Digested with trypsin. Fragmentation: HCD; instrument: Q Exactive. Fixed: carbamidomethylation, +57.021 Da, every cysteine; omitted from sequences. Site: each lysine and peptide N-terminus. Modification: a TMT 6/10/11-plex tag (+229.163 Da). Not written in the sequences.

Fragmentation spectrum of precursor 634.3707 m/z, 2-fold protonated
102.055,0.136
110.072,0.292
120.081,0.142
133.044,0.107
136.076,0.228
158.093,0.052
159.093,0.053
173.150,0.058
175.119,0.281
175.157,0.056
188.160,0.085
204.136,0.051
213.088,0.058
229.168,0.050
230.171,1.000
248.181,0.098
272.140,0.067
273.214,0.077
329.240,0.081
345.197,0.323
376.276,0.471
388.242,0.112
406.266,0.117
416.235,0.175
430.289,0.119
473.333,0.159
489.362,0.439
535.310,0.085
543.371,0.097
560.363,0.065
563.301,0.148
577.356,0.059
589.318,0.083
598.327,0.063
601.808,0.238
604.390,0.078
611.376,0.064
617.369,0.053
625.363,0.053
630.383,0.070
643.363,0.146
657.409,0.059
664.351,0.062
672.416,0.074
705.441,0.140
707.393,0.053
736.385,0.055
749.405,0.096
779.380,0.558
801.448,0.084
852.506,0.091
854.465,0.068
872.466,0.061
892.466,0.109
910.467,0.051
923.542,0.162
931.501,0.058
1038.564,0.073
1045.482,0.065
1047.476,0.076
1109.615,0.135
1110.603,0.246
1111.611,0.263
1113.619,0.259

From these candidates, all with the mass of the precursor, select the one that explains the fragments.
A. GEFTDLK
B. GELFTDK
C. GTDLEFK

Result: A, GEFTDLK.

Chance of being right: 0.95
Fragment annotation: [(102.06, "immonium E"), (120.08, "immonium F"), (230.17, "whole tag"), (376.28, "y(1)"), (388.24, "a(2)"), (416.24, "b(2)"), (489.36, "y(2)"), (535.31, "a(3)"), (563.30, "b(3)"), (604.39, "y(3)"), (625.36, "precursor-H2O++"), (664.35, "b(4)"), (705.44, "y(4)"), (779.38, "b(5)"), (852.51, "y(5)"), (892.47, "b(6)")]